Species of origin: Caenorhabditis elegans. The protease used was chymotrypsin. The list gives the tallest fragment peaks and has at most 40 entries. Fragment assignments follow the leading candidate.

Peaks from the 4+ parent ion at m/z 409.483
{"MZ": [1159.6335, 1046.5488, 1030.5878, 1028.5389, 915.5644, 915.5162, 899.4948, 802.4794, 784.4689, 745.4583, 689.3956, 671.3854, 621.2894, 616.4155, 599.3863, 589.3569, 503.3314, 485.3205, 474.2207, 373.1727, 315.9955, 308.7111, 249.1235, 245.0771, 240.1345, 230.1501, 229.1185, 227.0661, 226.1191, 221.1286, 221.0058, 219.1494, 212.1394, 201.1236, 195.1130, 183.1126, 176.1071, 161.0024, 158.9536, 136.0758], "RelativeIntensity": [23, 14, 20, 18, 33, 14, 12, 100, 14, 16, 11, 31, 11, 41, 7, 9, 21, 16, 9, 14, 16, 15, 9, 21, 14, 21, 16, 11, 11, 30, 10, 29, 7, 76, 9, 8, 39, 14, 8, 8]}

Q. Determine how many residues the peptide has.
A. 14 residues in total.

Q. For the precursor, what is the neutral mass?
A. Applying (m/z − 1.00728) × 4 yields 1633.903 Da.

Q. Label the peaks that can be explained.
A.
503.3314,y4+
616.4155,y5+ +I
308.7111,y5++
745.4583,y6+ +E
802.4794,y7+ +G
915.5644,y8+ +L
1030.5878,y9+ +D
1159.6335,y10+ +E
485.3205,y4-H2O+
599.3863,y5-NH3+
784.4689,y7-H2O+
219.1494,a2+
201.1236,internal-DL-CO
212.1394,internal-TK-H2O
221.1286,internal-FT-CO
227.0661,internal-ED-H2O
229.1185,internal-DL
230.1501,internal-TK
245.0771,internal-ED
249.1235,internal-FT
373.1727,internal-KED
474.2207,internal-TKED

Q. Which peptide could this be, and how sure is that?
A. VFTKEDLGEIRSKL
Reliability: 98%
Next best: nothing close

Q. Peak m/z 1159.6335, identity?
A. m/z: 1159.6335 | Ion: y10+ | Description: the last 10 residues (EDLGEIRSKL), charge 1+